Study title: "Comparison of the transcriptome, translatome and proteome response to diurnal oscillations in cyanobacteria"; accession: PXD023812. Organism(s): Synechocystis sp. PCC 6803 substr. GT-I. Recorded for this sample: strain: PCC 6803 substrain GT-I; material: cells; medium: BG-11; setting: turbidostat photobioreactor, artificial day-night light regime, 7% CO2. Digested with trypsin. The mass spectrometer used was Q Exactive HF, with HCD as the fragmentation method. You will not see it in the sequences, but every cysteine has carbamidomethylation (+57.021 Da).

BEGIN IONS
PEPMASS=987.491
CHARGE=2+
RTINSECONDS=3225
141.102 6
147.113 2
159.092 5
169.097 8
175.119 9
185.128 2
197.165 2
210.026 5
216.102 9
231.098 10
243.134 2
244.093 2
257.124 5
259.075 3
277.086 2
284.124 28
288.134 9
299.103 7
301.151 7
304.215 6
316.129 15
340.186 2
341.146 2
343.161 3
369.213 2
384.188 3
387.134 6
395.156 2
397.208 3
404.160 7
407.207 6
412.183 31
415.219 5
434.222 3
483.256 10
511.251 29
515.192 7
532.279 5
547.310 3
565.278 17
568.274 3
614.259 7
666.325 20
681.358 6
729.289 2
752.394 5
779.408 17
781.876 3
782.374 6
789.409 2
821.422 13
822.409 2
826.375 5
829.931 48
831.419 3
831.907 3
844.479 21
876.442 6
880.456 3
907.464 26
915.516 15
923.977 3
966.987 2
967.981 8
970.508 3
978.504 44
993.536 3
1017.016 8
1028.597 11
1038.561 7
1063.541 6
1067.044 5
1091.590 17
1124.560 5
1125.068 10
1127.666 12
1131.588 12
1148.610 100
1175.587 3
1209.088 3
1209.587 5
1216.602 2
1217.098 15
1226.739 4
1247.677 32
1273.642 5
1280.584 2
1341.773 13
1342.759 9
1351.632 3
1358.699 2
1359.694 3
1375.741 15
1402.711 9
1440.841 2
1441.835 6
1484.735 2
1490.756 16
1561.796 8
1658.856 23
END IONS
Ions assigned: 175.12 is y1 +R, 407.21 is y3 +TM, 565.28 is y5 +GT, 666.33 is y6 +T, 779.41 is y7 +L, 907.46 is y8 +Q, 978.50 is y9 +A, 1091.59 is y10 +L, 1148.61 is y11 +G, 1247.68 is y12 +V, 1375.74 is y13 +Q, 1490.76 is y14 +D, 1561.80 is y15 +A, 1658.86 is y16 +P, 829.93 is y16^2, 316.13 is b2 +WE, 826.38 is b7, 1131.59 is y11-NH3, 1358.70 is y13-NH3, 821.42 is y16-NH3^2, 288.13 is a2, 141.10 is internal PA-CO, 169.10 is internal PA, 185.13 is internal LA, 244.09 is internal DQ, 284.12 is internal PAD, 343.16 is internal DQV, 412.18 is internal PADQ, 511.25 is internal PADQV, 568.27 is internal PADQVG, 159.09 is imm(W), 1359.69 is y13-NH3+i
Candidates:
1. WEPADQVGLAQLTGTTMR - 0.99
Theoretical neutral mass: 1972.9677 Da
Bond coverage: 14 of 17
Residues the ladder does not order: W1-E2, G14-T15, T16-M17
Likely interfering peptide: EM[Oxidation]QQVDVVIAPSLLTEGK [z=2] - 147.11 is y1, 277.09 is b2, 434.22 is y4, 547.31 is y5, 844.48 is y8, 915.52 is y9, 1028.60 is y10, 1127.67 is y11, 1226.74 is y12, 1440.84 is y14